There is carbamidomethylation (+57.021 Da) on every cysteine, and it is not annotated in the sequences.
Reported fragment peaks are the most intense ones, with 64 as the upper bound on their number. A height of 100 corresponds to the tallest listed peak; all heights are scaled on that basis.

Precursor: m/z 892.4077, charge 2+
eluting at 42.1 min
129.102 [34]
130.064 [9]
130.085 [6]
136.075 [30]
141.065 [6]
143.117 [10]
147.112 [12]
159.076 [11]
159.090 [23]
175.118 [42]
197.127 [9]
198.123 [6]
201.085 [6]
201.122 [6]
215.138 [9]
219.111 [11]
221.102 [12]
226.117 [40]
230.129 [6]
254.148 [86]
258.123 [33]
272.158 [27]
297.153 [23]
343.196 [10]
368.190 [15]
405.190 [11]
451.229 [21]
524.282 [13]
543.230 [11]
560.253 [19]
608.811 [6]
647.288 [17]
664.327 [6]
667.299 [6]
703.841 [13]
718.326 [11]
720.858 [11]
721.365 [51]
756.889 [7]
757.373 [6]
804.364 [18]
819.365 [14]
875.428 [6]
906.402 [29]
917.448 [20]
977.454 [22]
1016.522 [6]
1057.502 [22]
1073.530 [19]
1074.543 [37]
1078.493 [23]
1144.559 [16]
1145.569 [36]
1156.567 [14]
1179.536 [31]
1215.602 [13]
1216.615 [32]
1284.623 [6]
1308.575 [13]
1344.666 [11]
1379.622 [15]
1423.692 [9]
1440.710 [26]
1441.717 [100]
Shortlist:
1) WAFAETTASTASPQCR (prob. 0.99)
Modifications: only the fixed ones | Backbone bonds with an ion: 12 of 15 | Protein: Fucosyltransferase (PTTT1_LOCUS12948, A0A8J9X1Q5) | Observed mass: 1782.801 Da
Ions assigned: y1 at 175.118; y4 at 560.253; y5 at 647.288; y6 at 718.326; y7 at 819.365; y8 at 906.402; y9 at 977.454; y10 at 1078.493; y11 at 1179.536; y12 at 1308.575; y13 at 1379.622; b2 at 258.123; b3 at 405.190; y4-NH3 at 543.230; a2 at 230.129; imm W at 159.090
Likely interfering peptide: GTLAPQAAGVIHTDFER, charge 2, m/z 891.96; its peaks: b2 at 159.076; b3 at 272.158; b4 at 343.196; y3 at 451.229; y5 at 667.299; y6 at 804.364; y7 at 917.448; y9 at 1073.530; y11 at 1215.602; y13 at 1440.710

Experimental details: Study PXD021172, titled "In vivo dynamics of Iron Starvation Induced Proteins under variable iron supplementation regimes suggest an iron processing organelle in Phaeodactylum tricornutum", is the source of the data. The sample comes from Phaeodactylum tricornutum. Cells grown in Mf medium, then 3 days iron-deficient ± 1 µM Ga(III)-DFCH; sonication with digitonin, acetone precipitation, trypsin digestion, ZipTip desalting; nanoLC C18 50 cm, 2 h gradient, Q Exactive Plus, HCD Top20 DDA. The digesting enzyme was trypsin. MS used: Q Exactive Plus.